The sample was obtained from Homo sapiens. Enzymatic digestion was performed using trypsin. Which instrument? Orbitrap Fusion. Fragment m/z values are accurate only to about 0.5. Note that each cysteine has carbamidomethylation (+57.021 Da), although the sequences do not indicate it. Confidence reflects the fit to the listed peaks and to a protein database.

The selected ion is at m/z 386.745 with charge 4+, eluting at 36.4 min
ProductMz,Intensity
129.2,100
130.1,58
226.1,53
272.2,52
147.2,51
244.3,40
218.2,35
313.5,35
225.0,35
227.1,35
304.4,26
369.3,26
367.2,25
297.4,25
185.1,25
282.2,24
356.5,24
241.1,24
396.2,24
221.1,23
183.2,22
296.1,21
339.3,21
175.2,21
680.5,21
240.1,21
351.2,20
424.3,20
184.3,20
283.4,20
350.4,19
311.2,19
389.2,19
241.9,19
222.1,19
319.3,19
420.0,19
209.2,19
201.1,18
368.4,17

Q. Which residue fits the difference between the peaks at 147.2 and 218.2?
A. Taking the difference yields 71.0, in agreement with alanine (A), residue mass 71.0.

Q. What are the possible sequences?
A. LKGPLLNKFLTTAK (almost certain)

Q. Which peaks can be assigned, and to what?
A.
y_1+: 147.2
y_2+: 218.2
y_3+: 319.3
y_6+: 680.5
y_1-H2O+: 129.2
b_3-NH3+: 282.2

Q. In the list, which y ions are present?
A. y1, y2, y3 and y6.